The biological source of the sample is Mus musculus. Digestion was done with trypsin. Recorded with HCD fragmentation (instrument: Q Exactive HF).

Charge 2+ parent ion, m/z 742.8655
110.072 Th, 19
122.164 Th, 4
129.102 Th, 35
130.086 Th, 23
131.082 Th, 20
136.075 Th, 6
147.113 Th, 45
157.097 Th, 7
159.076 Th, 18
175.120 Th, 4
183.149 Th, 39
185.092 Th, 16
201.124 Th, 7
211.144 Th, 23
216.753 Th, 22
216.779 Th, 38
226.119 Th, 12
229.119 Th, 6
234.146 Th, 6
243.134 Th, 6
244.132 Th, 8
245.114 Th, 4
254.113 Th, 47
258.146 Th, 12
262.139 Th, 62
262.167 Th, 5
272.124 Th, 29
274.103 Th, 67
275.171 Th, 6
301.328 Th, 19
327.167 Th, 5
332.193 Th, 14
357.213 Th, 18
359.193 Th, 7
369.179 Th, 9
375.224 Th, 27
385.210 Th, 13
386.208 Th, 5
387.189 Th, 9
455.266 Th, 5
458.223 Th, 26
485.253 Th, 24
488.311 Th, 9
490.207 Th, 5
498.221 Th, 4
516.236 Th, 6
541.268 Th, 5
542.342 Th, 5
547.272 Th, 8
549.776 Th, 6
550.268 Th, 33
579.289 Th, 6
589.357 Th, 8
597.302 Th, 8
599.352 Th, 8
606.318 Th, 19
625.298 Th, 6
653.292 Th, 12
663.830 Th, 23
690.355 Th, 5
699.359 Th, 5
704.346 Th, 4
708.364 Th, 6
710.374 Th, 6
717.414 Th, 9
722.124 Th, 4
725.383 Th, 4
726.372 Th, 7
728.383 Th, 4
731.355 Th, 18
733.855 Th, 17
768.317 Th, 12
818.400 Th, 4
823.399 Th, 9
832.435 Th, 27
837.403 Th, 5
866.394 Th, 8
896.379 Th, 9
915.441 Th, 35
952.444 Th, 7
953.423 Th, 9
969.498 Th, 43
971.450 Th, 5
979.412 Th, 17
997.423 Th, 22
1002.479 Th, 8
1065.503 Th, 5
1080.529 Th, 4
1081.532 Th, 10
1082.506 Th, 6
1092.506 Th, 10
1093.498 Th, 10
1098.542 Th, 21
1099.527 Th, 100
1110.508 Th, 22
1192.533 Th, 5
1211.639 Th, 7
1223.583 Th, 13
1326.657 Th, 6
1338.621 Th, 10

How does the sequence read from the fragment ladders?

Precursor: m/z 742.8655; charge: 2+; neutral mass: 1483.716 Da.

y series, C-terminal end first, starting from the mass of water plus a proton (19.018):
y1 147.113: +128.095 = K
y2 262.139: +115.026 = D
y3 375.224: +113.085 = L/I
y4 488.311: +113.087 = L/I
y5 589.357: +101.046 = T
y6 717.414: +128.057 = Q
y7 832.435: +115.021 = D
y8 969.498: +137.063 = H
y9 1098.542: +129.044 = E
y10 1211.639: +113.097 = L/I
y11 1326.657: +115.018 = D
Last y ion to MH+: 158.07 = tentatively A + S, or G + T, order unknown

b ladder from the N-terminus, baseline proton = 1.007:
b2 159.076: +158.069 = tentatively A + S, or G + T, order unknown
b3 274.103: +115.027 = D
b4 387.189: +113.086 = L/I
b5 516.236: +129.047 = E
b6 653.292: +137.056 = H
b7 768.317: +115.025 = D
b8 896.379: +128.062 = Q
b9 997.423: +101.044 = T
b10 1110.508: +113.085 = L/I
b11 1223.583: +113.075 = L/I
b12 1338.621: +115.038 = D
From the final b ion to the full peptide (MH+, water subtracted): 128.09 = K

Combined: [158.069 Da]DLEHDQTLLDK. These steps give only the mass of each gap. Any L could be I.

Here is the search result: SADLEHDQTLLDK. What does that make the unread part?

158.069: SA, 158.069 by calculation
Calculated mass 1483.715 Da; observed 1483.716 Da.

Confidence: 0.99
Marked peaks: {"274.10": "b(3)", "262.14": "y(2)", "147.11": "y(1)", "969.50": "y(8)", "129.10": "y(1)-H2O", "375.22": "y(3)", "832.44": "y(7)", "458.22": "int(DQTL)", "485.25": "y(8)++", "663.83": "y(11)++", "130.09": "y(1)-NH3", "1110.51": "b(10)", "997.42": "b(9)", "1098.54": "y(9)", "131.08": "a(2)", "110.07": "H immonium", "606.32": "y(10)++", "357.21": "y(3)-H2O", "159.08": "b(2)", "733.86": "precursor-H2O++", "979.41": "b(9)-H2O", "1223.58": "b(11)", "768.32": "b(7)", "653.29": "b(6)", "1338.62": "b(12)", "1092.51": "b(10)-H2O", "1081.53": "y(9)-NH3", "369.18": "b(4)-H2O", "717.41": "y(6)", "387.19": "b(4)", "488.31": "y(4)", "896.38": "b(8)", "589.36": "y(5)", "244.13": "y(2)-H2O", "201.12": "int(DL-CO)", "359.19": "a(4)", "1211.64": "y(10)", "243.13": "int(LE)", "1082.51": "a(10)", "229.12": "int(DL)", "625.30": "a(6)", "549.78": "y(9)++", "1326.66": "y(11)", "516.24": "b(5)", "541.27": "y(9)-NH3++", "699.36": "y(12)++", "690.36": "y(12)-H2O++", "490.21": "b(9)-H2O++", "245.11": "y(2)-NH3", "498.22": "b(5)-H2O", "1080.53": "y(9)-H2O"}